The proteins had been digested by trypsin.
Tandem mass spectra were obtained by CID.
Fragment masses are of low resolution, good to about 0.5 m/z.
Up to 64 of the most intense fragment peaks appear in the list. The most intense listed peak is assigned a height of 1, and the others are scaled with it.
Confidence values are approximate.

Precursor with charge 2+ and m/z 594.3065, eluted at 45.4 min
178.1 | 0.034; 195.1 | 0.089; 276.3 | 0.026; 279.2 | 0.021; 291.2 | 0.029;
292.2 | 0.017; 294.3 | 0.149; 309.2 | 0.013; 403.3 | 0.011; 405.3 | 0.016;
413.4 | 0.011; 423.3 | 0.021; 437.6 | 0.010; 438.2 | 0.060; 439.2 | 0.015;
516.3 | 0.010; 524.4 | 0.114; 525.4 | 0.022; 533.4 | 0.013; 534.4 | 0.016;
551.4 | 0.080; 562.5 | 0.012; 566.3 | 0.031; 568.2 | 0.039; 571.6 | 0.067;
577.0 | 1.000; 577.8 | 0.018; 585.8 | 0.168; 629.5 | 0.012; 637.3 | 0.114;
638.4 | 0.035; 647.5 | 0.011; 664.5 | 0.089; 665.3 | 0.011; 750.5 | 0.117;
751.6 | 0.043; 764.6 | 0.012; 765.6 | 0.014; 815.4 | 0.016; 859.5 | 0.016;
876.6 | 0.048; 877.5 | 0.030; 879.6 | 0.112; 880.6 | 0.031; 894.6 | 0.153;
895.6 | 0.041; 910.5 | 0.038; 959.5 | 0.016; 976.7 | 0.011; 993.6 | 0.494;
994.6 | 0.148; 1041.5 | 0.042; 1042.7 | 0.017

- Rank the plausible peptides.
  GHNEIITEFK - secure, 99%

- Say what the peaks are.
  - 178.1: b2-NH3
- 195.1: b2
- 291.2: b3-H2O
- 294.3: y2
- 423.3: y3
- 438.2: b4
- 439.2: b4 isotope
- 524.4: y4
- 525.4: y4 isotope
- 551.4: b5
- 637.3: y5
- 638.4: y5 isotope
- 664.5: b6
- 665.3: b6 isotope
- 750.5: y6
- 751.6: y6 isotope
- 876.6: b8-H2O
- 879.6: y7
- 880.6: y7 isotope
- 894.6: b8
- 895.6: b8 isotope
- 993.6: y8
- 994.6: y8 isotope
- 1041.5: b9
- 1042.7: b9 isotope

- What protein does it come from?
  Inosose isomerase (iolI, P42419), residues 78 to 87.

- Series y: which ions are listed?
  y2, y3, y4, y5, y6, y7 and y8.

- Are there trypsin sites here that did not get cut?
  Count: 0.